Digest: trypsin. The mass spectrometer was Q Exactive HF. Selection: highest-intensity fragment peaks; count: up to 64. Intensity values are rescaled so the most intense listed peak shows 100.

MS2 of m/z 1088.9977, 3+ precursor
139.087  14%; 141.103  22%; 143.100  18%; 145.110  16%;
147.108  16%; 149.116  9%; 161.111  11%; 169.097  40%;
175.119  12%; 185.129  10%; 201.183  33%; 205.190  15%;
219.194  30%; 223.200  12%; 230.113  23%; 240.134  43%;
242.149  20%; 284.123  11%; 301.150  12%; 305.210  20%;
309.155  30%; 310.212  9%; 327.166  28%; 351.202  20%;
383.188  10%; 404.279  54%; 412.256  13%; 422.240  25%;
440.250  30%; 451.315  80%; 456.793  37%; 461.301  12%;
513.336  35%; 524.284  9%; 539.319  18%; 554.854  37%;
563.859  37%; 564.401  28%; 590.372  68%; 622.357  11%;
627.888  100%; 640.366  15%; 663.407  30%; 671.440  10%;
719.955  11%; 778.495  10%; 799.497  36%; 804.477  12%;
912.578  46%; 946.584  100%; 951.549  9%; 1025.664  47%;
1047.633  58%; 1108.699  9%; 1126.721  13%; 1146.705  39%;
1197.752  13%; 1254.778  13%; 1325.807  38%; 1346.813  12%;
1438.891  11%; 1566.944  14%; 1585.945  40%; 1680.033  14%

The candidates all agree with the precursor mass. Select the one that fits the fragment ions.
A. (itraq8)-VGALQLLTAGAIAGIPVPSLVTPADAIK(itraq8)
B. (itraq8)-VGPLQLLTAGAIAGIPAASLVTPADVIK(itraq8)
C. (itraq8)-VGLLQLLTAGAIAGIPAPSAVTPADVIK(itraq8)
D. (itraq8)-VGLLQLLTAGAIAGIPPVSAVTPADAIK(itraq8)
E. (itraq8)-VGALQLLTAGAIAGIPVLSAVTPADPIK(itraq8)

It is B, (itraq8)-VGPLQLLTAGAIAGIPAASLVTPADVIK(itraq8). In terms of matched b and y ions, the counts are 5 for A, 21 for B, 8 for C, 4 for D and 5 for E.

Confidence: very high, 99%
Annotated peaks: 141.103 [int(PA-CO)] | 169.097 [int(PA)] | 185.129 [int(AI)] | 230.113 [int(TAG)] | 240.134 [int(PAA)] | 242.149 [int(LQ)] | 284.123 [int(PAD)] | 301.150 [int(TAGA)] | 305.210 [cleaved tag] | 327.166 [int(PAAS)] | 404.279 [b1] | 440.250 [int(PAASL)] | 451.315 [y1] | 461.301 [b2] | 539.319 [int(PAASLV)] | 564.401 [y2] | 671.440 [b4] | 778.495 [y4] | 799.497 [b5] | 912.578 [b6] | 946.584 [y6] | 1025.664 [b7] | 1047.633 [y7] | 1108.699 [b8-H2O] | 1126.721 [b8] | 1146.705 [y8] | 1197.752 [b9] | 1254.778 [b10] | 1325.807 [b11] | 1346.813 [y10] | 1438.891 [b12] | 1566.944 [b14] | 1585.945 [y13] | 1680.033 [b15]